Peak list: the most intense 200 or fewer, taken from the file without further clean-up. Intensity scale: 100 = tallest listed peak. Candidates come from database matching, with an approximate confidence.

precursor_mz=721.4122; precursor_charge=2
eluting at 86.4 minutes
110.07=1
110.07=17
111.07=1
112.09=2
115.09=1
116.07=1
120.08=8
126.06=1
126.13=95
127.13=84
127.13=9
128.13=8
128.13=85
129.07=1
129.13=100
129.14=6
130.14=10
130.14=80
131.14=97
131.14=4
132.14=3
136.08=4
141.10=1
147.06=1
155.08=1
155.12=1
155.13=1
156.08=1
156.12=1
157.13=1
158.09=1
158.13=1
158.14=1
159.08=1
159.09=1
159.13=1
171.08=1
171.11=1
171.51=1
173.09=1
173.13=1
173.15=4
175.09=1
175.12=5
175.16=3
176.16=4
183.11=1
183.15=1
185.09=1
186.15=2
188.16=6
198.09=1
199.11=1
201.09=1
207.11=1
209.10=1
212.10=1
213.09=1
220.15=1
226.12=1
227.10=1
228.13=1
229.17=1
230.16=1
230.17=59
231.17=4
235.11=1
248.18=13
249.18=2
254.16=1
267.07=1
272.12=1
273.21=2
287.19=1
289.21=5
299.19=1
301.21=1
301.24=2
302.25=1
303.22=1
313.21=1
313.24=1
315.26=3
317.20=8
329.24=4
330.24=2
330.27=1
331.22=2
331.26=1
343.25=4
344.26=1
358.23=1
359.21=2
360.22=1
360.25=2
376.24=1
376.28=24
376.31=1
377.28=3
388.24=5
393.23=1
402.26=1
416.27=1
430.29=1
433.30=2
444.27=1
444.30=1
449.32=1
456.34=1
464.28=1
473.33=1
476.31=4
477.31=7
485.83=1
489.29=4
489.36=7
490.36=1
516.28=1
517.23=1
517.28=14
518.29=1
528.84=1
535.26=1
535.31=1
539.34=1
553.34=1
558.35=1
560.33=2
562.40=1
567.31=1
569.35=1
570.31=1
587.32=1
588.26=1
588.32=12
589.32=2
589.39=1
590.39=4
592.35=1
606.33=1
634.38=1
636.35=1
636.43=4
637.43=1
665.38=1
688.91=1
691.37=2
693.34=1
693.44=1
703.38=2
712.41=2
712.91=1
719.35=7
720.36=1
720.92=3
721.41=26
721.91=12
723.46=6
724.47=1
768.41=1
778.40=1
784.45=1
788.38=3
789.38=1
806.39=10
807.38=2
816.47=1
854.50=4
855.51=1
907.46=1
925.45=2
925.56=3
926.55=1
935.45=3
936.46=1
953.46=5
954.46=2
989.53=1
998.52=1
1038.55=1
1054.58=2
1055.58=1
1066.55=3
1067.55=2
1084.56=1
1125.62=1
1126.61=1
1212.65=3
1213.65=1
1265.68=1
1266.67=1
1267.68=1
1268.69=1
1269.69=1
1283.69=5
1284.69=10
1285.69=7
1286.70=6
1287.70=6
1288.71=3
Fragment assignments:
* 129.13 = tag reporter
* 131.14 = tag reporter
* 126.13 = tag reporter
* 128.13 = tag reporter
* 127.13 = tag reporter
* 130.14 = tag reporter
* 230.17 = cleaved tag
* 376.28 = y1
* 517.28 = b3
* 588.32 = b4
* 806.39 = b6
* 130.14 = tag reporter
* 127.13 = tag reporter
* 317.20 = b1
* 128.13 = tag reporter
* 120.08 = immonium F
* 489.36 = y2
* 719.35 = b5
* 129.14 = tag reporter
* 723.46 = y4
* 953.46 = b7
* 388.24 = b2
* 289.21 = a1
* 854.50 = y5
* 489.29 = a3
* 131.14 = tag reporter
* 231.17 = cleaved tag isotope
* 636.43 = y3
* 377.28 = y1 isotope
* 935.45 = b7-H2O
* 788.38 = b6-H2O
* 1066.55 = b8
* 132.14 = tag reporter isotope
* 691.37 = a5
* 360.25 = a2
* 560.33 = a4
* 589.32 = b4 isotope
* 712.41 = prec-H2O++
* 954.46 = b7 isotope
* 1054.58 = y7
* 1067.55 = b8 isotope
* 720.36 = b5 isotope
* 1125.62 = y8
* 518.29 = b3 isotope
* 778.40 = a6
* 724.47 = y4 isotope
* 936.46 = b7-H2O isotope
* 855.51 = y5 isotope
* 490.36 = y2 isotope
* 712.91 = prec-H2O++ isotope
* 1126.61 = y8 isotope
* 570.31 = b4-H2O
* 1038.55 = a8
* 272.12 = int(AEA)
* 789.38 = b6-H2O isotope
* 637.43 = y3 isotope
* 1055.58 = y7 isotope
Top candidate: [TMT6plex]-SAEAMSFLK[TMT6plex] (0.99)
Share of listed intensity explained: 75%
Backbone bonds with an ion: 8 of 8
From protein: Kinesin-like protein KIF26A (KIF26A, Q9ULI4)
Measured neutral mass: 1440.810 Da
Order taken from the database: none

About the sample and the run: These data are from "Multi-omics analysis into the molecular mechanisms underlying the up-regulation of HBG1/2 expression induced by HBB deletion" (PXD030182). organism=Homo sapiens. Recorded for this sample: strain: HUDEP2; material: cells; mixed conditions: wild type and HBB knockout. Digestion enzyme: trypsin. MS/MS on LTQ Orbitrap, fragmentation by HCD.